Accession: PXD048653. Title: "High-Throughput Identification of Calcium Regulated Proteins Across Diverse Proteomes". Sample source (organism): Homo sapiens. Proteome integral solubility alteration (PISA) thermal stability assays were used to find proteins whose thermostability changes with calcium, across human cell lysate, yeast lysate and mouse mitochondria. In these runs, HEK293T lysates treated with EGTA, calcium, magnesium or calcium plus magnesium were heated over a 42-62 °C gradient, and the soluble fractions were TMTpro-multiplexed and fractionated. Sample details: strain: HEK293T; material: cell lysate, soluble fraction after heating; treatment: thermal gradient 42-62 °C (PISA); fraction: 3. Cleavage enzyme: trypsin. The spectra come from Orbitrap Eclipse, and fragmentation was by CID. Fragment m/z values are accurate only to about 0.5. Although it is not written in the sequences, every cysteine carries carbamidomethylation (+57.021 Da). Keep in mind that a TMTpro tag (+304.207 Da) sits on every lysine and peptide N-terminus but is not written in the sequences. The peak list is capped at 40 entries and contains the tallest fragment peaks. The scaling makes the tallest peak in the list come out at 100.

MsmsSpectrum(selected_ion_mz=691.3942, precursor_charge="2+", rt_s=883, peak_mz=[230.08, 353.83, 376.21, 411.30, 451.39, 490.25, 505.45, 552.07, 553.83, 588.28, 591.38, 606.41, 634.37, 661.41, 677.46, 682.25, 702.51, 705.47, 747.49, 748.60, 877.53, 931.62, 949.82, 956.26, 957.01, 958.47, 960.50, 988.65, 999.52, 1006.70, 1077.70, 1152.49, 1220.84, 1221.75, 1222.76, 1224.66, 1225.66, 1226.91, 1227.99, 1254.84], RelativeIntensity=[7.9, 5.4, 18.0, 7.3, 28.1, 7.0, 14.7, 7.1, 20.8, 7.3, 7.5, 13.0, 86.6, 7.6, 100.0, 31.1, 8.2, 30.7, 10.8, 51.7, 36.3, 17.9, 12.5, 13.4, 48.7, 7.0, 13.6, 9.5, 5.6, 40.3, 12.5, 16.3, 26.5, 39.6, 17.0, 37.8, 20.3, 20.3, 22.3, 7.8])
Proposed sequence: AEEAPEK (99%)
Modifications: only the fixed ones; Monoisotopic mass: 1380.7746 Da; Intensity explained: 53%; Measured neutral mass: 1380.774 Da; Residues whose order the peaks leave open: P5-E6
Assignments:
  451.39 y1+
  677.46 y3+
  748.60 y4+
  877.53 y5+
  1006.70 y6+
  376.21 b1+
  505.45 b2+
  634.37 b3+
  705.47 b4+
  931.62 b6+
  988.65 y6-H2O+
  606.41 a3+
  682.25 parent-H2O++